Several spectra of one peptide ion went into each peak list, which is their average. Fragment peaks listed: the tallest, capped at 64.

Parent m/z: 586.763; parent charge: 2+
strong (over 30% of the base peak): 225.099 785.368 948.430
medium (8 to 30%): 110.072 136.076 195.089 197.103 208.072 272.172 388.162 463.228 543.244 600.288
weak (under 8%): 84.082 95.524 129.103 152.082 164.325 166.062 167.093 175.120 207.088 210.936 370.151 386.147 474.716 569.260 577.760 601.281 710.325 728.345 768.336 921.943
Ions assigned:
110.072,imm(H)
136.076,imm(Y)
167.093,internal HG-CO
175.120,y1
195.089,internal HG
197.103,a2
207.088,b2-H2O
225.099,b2
370.151,b3-H2O
388.162,b3
463.228,y5
474.716,y9²⁺
543.244,y10²⁺
577.760,precursor-H2O²⁺
600.288,y6
601.281,y6 M+1
728.345,y7
768.336,y8-NH3
785.368,y8
948.430,y9
Sequence: SHYGQHGSGSR (prob. 0.99)
Modifications: none
Formula: C47H69N19O17

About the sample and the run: The sample was taken from Homo sapiens. The experiment used HCD for fragmentation.